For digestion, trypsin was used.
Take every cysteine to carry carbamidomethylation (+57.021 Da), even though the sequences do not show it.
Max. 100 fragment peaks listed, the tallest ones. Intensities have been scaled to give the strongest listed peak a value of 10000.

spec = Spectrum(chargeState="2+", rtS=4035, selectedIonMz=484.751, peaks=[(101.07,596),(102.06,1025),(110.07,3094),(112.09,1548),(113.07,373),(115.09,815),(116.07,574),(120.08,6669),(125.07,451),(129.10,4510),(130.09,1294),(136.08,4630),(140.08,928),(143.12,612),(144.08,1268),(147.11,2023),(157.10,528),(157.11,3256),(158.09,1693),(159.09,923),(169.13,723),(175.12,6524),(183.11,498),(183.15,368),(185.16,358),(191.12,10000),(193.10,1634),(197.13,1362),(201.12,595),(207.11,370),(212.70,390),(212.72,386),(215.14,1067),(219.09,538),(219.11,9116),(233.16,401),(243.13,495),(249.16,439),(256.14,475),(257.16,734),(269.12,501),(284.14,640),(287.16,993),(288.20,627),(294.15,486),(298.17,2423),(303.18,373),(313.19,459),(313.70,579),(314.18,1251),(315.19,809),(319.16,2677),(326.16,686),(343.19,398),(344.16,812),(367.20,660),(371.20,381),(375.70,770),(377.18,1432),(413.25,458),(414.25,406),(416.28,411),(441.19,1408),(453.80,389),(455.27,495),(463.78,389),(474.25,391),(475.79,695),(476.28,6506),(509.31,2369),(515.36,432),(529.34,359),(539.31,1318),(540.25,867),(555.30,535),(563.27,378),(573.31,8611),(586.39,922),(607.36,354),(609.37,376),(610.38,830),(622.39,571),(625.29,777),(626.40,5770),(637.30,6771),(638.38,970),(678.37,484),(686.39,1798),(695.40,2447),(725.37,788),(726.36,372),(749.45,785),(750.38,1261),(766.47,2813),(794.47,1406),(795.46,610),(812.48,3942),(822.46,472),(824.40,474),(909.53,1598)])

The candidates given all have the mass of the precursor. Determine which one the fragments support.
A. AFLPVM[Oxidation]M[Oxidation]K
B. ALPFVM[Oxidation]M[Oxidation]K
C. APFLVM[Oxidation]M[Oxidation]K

Option A: AFLPVM[Oxidation]M[Oxidation]K. Totals of matched b and y ions: 9 for A, 5 for B and 4 for C.

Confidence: 99%
Peak annotations: immonium F = 120.08, y1-H2O = 129.10, y1-NH3 = 130.09, y1 = 147.11, a2 = 191.12, b2 = 219.11, y5-CH4SO++ = 287.16, y2 = 294.15, b3-H2O = 314.18, y5++ = 319.16, PVM[Oxidation] internal = 344.16, y6++ = 375.70, y3-CH4SO = 377.18, y3 = 441.19, y4 = 540.25, y5-CH4SO = 573.31, y5 = 637.30, y6-CH4SO = 686.39, y6 = 750.38
Probably mixed in: RWPVVGVR, 2+, precursor 484.79. Ions: y1 = 175.12, b2 = 343.19, y5 = 529.34, b4 = 539.31, y6 = 626.40, b5 = 638.38, b6 = 695.40, b7 = 794.47, y7 = 812.48